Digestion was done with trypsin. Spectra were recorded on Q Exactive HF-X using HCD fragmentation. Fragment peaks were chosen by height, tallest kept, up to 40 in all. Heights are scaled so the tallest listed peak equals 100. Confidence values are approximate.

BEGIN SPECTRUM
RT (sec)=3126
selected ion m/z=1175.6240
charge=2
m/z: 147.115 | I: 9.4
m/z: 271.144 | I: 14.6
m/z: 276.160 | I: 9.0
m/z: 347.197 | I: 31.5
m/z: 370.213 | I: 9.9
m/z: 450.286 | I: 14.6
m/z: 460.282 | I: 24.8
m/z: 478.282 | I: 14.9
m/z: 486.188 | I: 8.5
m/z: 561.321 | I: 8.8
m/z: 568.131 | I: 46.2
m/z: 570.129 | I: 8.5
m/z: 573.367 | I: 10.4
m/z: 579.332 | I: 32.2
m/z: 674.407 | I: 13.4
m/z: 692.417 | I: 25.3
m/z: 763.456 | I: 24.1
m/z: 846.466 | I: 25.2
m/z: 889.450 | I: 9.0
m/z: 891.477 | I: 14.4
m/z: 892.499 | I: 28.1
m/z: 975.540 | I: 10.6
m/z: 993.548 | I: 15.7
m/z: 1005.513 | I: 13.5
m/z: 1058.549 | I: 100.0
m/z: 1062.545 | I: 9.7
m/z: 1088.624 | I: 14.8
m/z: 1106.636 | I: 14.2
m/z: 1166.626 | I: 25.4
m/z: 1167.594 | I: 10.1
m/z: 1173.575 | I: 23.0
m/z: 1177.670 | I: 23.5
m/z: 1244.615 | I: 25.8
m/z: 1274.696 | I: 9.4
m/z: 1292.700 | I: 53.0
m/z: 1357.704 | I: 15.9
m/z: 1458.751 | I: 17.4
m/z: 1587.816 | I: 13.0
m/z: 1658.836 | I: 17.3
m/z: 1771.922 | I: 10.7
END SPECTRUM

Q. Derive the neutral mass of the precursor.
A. Evaluating 2 × (m/z − 1.00728) gives 2349.233 Da.

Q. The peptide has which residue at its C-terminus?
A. It is lysine (K).

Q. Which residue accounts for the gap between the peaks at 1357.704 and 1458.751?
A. A residue mass of 101.048, that of threonine (T), matches the observed gap of 101.047.

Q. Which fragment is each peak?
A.
y10	1058.549
b12	1292.700
b5	579.332
y3	347.197
b8	892.499
y12	1244.615
parent-H2O^2	1166.626
b6	692.417
y8	846.466
y4	460.282
b7	763.456
b11	1177.670
y11	1173.575
y14	1458.751
y16	1658.836
y13	1357.704
b9	993.548
b4	478.282
b10-H2O	1088.624
a4	450.286
b10	1106.636
y19^2	1005.513
b6-H2O	674.407
y17	1771.922
b9-H2O	975.540
y5	573.367
y20^2	1062.545
b12-H2O	1274.696
y1	147.115
y2	276.160
b17^2	889.450
b5-H2O	561.321
int. PDSGE	486.188

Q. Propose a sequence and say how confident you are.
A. LLNHTLAETLADPDSGEIIAEK [0.99]